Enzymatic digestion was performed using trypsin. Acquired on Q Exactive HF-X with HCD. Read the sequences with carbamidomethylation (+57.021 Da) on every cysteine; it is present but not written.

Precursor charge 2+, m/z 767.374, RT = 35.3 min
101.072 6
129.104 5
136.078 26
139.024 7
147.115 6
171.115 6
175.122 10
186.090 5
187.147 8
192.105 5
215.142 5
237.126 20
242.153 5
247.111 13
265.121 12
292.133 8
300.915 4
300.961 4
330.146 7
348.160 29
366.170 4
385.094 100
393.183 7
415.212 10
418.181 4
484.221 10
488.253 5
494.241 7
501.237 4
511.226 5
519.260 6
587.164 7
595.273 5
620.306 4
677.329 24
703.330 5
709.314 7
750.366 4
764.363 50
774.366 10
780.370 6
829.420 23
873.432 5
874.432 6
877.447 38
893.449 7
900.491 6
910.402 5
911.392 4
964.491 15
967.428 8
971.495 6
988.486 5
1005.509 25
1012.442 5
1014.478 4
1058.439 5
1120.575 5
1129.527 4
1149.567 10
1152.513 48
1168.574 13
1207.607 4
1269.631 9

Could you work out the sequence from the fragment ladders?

The precursor, m/z 767.374 with charge state 2+, has neutral mass 1532.733 Da.

y ions read from the C-terminal end; the starting point is water plus a proton (19.018):
y1 175.122: +156.104 = R
y(n) 519.260: +344.138 = residues left unassigned
y(n) 620.306: +101.046 = T
y(n) 677.329: +57.023 = G
y(n) 764.363: +87.034 = S
y(n) 877.447: +113.084 = L/I
y(n) 1005.509: +128.062 = Q
y(n) 1168.574: +163.065 = Y
y(n) 1269.631: +101.057 = T
How far from the last y ion to MH+? 264.11 = a gap (could be T + Y, in either order)

b series, N-terminal end first, starting from the mass of a proton (1.007):
b2 265.121: +264.114 = a gap (could be T + Y, in either order)
b3 366.170: +101.049 = T

Result: {264.114}TYQLSGT{344.138}R, incomplete where a mass is shown. I and L are not distinguished.

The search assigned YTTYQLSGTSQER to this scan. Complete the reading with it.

YT weighs 264.111, for the gap of 264.114.
SQE weighs 344.133, for the gap of 344.138.
Total: 1532.711 Da calculated, 1532.733 Da from the precursor.

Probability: 0.99
What each peak is: immonium Q at 101.072, immonium Y at 136.078, y1 at 175.122, a2 at 237.126, int(QL) at 242.153, b2-H2O at 247.111, b2 at 265.121, int(YQ) at 292.133, b3-H2O at 348.160, b3 at 366.170, int(TYQ) at 393.183, b4-H2O at 511.226, y4 at 519.260, y5 at 620.306, y6 at 677.329, y7 at 764.363, y8 at 877.447, y9-NH3 at 988.486, y9 at 1005.509, y10 at 1168.574, y11 at 1269.631